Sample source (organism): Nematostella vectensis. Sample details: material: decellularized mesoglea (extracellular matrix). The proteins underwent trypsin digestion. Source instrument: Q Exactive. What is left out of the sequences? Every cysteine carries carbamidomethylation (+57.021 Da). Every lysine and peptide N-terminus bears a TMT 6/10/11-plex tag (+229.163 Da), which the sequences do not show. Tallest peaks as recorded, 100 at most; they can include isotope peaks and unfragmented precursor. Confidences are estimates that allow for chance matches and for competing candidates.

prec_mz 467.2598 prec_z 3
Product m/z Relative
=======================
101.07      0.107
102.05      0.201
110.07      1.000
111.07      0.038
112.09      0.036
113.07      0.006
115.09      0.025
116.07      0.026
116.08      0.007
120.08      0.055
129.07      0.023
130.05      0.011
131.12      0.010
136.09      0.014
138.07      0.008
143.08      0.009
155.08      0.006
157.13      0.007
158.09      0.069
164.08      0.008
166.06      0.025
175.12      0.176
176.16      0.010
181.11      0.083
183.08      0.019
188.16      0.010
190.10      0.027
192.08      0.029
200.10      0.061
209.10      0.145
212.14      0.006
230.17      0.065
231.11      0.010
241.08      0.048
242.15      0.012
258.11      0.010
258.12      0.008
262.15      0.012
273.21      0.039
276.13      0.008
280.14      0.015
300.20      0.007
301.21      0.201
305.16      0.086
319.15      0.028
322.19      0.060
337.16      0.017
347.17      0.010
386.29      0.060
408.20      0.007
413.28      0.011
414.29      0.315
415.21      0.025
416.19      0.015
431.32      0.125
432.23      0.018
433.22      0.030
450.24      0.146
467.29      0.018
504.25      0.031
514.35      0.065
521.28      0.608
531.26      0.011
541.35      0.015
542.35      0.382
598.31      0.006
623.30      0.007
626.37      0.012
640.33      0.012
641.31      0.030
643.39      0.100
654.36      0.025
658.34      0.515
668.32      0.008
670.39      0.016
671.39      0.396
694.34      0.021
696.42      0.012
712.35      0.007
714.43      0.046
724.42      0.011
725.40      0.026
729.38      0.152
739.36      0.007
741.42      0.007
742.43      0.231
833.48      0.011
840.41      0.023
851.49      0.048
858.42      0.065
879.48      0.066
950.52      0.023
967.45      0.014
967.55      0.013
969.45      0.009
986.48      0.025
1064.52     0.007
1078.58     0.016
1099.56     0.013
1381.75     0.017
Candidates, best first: {"ALQEAHAQFR": "firm, 99%"}
Error: +0.3 ppm
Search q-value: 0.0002
Protein: EF-hand domain-containing protein (NEMVEDRAFT_v1g153193, A8DV03)
Position in protein: 55-64
Protein's organism: Nematostella vectensis
Observed mass: 1398.758 Da
Peak annotations:
mz,ion
101.07,imm. Q
102.05,imm. E
110.07,imm. H
111.07,imm. H iso1
112.09,imm. R-17
120.08,imm. F
158.09,y1-17
175.12,y1
181.11,internal AH-28
200.10,internal AQ
209.10,internal AH
230.17,intact tag
242.15,internal LQ
258.11,internal QE
273.21,a1
276.13,internal QF
280.14,internal AHA
301.21,b1
305.16,y2-17
322.19,y2
337.16,internal HAQ
347.17,internal AQF
386.29,a2
408.20,internal AHAQ
414.29,b2
432.23,y3-18
433.22,y3-17
450.24,y3
504.25,y4-17
514.35,a3
521.28,y4
542.35,b3
641.31,y5-17
643.39,a4
654.36,b4-17
658.34,y5
671.39,b4
712.35,y6-17
714.43,a5
724.42,b5-18
725.40,b5-17
729.38,y6
742.43,b5
840.41,y7-18
851.49,a6
858.42,y7
879.48,b6
950.52,b7
969.45,y8-17
986.48,y8
1078.58,b8
1099.56,y9